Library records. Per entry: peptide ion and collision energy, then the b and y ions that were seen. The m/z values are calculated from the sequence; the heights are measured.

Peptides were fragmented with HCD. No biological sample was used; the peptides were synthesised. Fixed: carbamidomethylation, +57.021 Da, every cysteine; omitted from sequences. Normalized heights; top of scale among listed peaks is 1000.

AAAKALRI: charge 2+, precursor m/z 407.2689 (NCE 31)
132.102 | 30 <y(1)>
143.081 | 400 <b(2)>
214.119 | 30 <b(3)>
288.203 | 70 <y(2)>
300.713 | 230 <y(5)++>
336.232 | 250 <y(6)++>
341.722 | 30 <b(7)++>
342.214 | 40 <b(4)>
371.750 | 280 <y(7)++>
401.287 | 130 <y(3)>
472.324 | 1000 <y(4)>
600.419 | 480 <y(5)>
671.456 | 480 <y(6)>
742.493 | 100 <y(7)>

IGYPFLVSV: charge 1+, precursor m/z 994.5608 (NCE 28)
205.118 | 50 <y(2)>
304.187 | 20 <y(3)>
334.176 | 120 <b(3)>
417.271 | 60 <y(4)>
431.229 | 110 <b(4)>
578.297 | 900 <b(5)>
661.392 | 1000 <y(6)>
691.381 | 980 <b(6)>
790.450 | 670 <b(7)>
824.455 | 180 <y(7)>
877.482 | 70 <b(8)>
881.477 | 10 <y(8)>

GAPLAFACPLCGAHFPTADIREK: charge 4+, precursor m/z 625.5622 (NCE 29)
129.066 | 40 <b(2)>
147.113 | 30 <y(1)>
226.119 | 150 <b(3)>
273.174 | 130 <y(4)++>
339.203 | 90 <b(4)>
410.240 | 100 <b(5)>
432.257 | 20 <y(3)>
465.256 | 130 <y(8)++>
501.245 | 30 <y(13)+++>
538.790 | 50 <y(9)++>
545.341 | 230 <y(4)>
557.308 | 60 <b(6)>
571.291 | 360 <y(15)+++>
607.320 | 100 <y(10)++>
624.635 | 230 <y(16)+++>
628.345 | 20 <b(7)>
642.838 | 30 <y(11)++>
648.314 | 40 <y(17)+++>
671.349 | 180 <y(12)++>
697.336 | 40 <y(18)+++>
721.015 | 50 <y(19)+++>
731.405 | 40 <y(6)>
751.364 | 590 <y(13)++>
758.710 | 20 <y(20)+++>
788.376 | 20 <b(8)>
791.061 | 30 <y(21)+++>
807.906 | 110 <y(14)++>
832.452 | 40 <y(7)>
856.433 | 1000 <y(15)++>
929.505 | 260 <y(8)>
936.448 | 180 <y(16)++>
971.967 | 150 <y(17)++>
1045.501 | 30 <y(18)++>
1076.573 | 60 <y(9)>
1081.020 | 40 <y(19)++>
1213.632 | 20 <y(10)>

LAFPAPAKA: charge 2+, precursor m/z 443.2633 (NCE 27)
185.128 | 440 <b(2)>
218.150 | 40 <y(2)>
277.668 | 370 <y(6)++>
332.197 | 90 <b(3)>
351.203 | 520 <y(7)++>
386.240 | 420 <y(4)>
457.277 | 150 <y(5)>
554.330 | 1000 <y(6)>
701.398 | 310 <y(7)>
772.435 | 140 <y(8)>